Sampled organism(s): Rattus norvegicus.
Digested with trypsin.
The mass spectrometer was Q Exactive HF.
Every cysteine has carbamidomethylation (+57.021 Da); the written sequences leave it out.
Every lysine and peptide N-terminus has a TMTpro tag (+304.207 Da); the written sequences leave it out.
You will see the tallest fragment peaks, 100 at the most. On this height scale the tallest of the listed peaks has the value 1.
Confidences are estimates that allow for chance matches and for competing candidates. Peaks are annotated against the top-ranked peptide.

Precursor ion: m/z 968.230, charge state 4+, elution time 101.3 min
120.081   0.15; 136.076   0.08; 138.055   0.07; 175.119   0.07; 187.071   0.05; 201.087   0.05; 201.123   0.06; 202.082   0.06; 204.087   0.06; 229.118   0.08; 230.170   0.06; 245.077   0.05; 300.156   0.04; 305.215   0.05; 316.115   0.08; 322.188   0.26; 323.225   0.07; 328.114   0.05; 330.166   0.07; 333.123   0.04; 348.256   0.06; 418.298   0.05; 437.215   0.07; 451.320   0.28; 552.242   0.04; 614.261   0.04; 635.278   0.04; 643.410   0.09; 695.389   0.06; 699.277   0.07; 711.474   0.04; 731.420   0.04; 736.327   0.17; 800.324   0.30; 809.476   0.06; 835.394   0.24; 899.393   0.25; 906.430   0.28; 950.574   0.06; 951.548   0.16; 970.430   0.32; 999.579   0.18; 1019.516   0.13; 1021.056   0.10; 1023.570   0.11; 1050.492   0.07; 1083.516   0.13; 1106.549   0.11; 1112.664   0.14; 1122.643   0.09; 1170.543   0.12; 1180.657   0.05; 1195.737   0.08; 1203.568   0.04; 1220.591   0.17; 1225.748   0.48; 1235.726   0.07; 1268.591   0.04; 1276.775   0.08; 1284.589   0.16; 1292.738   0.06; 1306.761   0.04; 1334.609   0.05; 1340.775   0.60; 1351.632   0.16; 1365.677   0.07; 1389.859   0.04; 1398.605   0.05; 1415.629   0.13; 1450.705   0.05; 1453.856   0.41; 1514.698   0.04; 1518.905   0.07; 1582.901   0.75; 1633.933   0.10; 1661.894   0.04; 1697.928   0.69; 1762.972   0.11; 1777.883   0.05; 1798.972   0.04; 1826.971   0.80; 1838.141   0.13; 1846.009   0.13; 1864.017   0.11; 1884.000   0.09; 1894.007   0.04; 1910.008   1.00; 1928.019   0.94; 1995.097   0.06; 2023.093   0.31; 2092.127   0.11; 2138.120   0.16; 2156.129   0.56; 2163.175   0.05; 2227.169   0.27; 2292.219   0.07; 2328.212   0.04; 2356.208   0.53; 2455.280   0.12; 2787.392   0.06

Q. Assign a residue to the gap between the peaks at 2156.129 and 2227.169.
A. Gap of 71.040 observed, consistent with residue mass 71.037 for alanine (A).

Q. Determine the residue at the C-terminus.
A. Arginine, symbol R.

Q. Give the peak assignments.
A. 175.119 y_1, 322.188 y_2, 437.215 y_3, 552.242 y_4, 699.277 y_5, 800.324 y_6, 899.393 y_7, 970.430 y_8, 1083.516 y_9, 1170.543 y_10, 1284.589 y_11, 1415.629 y_12, 1514.698 y_13, 999.579 b_3, 1112.664 b_4, 1225.748 b_5, 1340.775 b_6, 1453.856 b_7, 1582.901 b_8, 1697.928 b_9, 1826.971 b_10, 1928.019 b_11, 1021.056 b_12++, 2156.129 b_13, 2227.169 b_14, 2356.208 b_15, 2455.280 b_16, 2787.392 b_19, 635.278 y_5-CH4SO, 736.327 y_6-CH4SO, 835.394 y_7-CH4SO, 906.430 y_8-CH4SO, 1019.516 y_9-CH4SO, 1106.549 y_10-CH4SO, 1220.591 y_11-CH4SO, 1351.632 y_12-CH4SO, 1398.605 y_12-NH3, 1450.705 y_13-CH4SO, 1276.775 b_6-CH4SO, 1389.859 b_7-CH4SO, 1518.905 b_8-CH4SO, 1633.933 b_9-CH4SO, 1762.972 b_10-CH4SO, 1864.017 b_11-CH4SO, 1910.008 b_11-H2O, 2023.093 b_12-H2O, 2092.127 b_13-CH4SO, 2138.120 b_13-H2O, 2163.175 b_14-CH4SO, 2292.219 b_15-CH4SO, 1798.972 a_10, 2328.212 a_15, 187.071 int(DA), 201.087 int(AE), 201.123 int(SL), 202.082 int(NS), 229.118 int(DL), 245.077 int(ED), 300.156 int(IDA), 316.115 int(DAE), 330.166 int(TID), 333.123 int(MNS), 120.081 immonium F, 305.215 whole tag

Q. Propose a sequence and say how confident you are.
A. KM[+15.9949]DLIDLEDETIDAEVMNSLAVTM[+15.9949]DDFR
Conf.: firm
Also possible: none

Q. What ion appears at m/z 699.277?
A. That's y_5 at m/z 699.277, in other words the last 5 residues (MDDFR), charge 1+.

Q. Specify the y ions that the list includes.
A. y1, y2, y3, y4, y5, y6, y7, y8, y9, y10, y11, y12 and y13.

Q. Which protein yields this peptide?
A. Transitional endoplasmic reticulum ATPase (Vcp, P46462), residues 426 to 453.